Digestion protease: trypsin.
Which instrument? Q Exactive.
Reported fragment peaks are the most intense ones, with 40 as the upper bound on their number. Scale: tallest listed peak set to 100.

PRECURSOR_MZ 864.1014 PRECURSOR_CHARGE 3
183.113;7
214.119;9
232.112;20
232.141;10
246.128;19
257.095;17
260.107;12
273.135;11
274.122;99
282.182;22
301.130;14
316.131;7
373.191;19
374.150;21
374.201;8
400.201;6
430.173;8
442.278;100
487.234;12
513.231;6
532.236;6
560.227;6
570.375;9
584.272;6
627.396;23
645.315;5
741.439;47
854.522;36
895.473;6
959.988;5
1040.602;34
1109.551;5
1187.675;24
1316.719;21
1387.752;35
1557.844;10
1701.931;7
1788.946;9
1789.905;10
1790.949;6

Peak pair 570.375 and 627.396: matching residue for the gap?
The spacing comes out at 57.021. That corresponds to glycine (G), residue mass 57.021.

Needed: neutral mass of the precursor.
(m/z − 1.00728) × 3 = 2589.282 Da.

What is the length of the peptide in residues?
Residues: 23.

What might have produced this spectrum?
IC[Carbamidomethyl]VNWESGSGIAEFWLNGKPLGR
Estimated confidence: 0.99

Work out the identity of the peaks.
{"internal-VN": 214.119, "internal-C[Carbamidomethyl]V-CO": 232.112, "y2": 232.141, "a2": 246.128, "internal-C[Carbamidomethyl]V": 260.107, "internal-NW-CO": 273.135, "b2": 274.122, "internal-NW": 301.130, "internal-WE": 316.131, "b3": 373.191, "internal-C[Carbamidomethyl]VN": 374.150, "internal-VNW": 400.201, "internal-NWE": 430.173, "y4": 442.278, "b4": 487.234, "internal-C[Carbamidomethyl]VNW": 560.227, "y5": 570.375, "y6": 627.396, "y7": 741.439, "y8": 854.522, "y9": 1040.602, "y20 2+": 1109.551, "y10": 1187.675, "y11": 1316.719, "y12": 1387.752, "y14": 1557.844, "y17": 1788.946}

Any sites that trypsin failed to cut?
No.

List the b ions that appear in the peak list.
b2, b3 and b4.